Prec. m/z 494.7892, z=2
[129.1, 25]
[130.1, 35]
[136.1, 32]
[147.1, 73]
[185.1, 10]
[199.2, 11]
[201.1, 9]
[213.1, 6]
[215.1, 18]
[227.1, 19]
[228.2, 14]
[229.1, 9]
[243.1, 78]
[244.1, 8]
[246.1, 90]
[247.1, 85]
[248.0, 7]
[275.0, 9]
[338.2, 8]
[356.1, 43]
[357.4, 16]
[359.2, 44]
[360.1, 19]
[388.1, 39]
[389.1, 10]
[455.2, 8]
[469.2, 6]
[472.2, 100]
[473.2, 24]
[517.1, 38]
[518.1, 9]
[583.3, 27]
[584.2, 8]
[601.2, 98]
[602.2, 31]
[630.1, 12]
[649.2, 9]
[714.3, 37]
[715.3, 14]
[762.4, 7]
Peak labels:
mz,ion
136.1,imm Y
147.1,y(1)
246.1,y(2)
275.0,b(2)
359.2,y(3)
388.1,b(3)
389.1,b(3) M+1
455.2,y(4)-NH3
472.2,y(4)
473.2,y(4) M+1
517.1,b(4)
518.1,b(4) M+1
583.3,y(5)-H2O
601.2,y(5)
602.2,y(5) M+1
630.1,b(5)
714.3,y(6)
715.3,y(6) M+1
Proposed peptides:
  [-17.0265]-QYLELIVK, secure
PTMs: cyclisation to pyroglutamate on the N-terminus
Elemental formula: C48H77N9O13
Calculated monoisotopic mass: 987.5641 Da
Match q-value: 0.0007
Protein match: Histone deacetylase (HDAC3, Q9VNC2)
Precursor neutral mass: 987.564 Da

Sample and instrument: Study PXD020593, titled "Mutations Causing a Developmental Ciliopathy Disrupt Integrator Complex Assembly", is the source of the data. The study's record names Drosophila melanogaster and Homo sapiens. Nuclear extracts, anti-FLAG agarose immunoprecipitation, S-Trap digestion with trypsin; nanoLC-MS/MS on C18 PepMap column, Orbitrap Fusion, positive mode top-speed DDA with ion-trap CID MS/MS, label free. Experimental condition: strain: S2. Proteins were digested with trypsin. Spectrometer: Orbitrap Fusion. Low-resolution MS/MS; allow 0.5 m/z on fragment masses.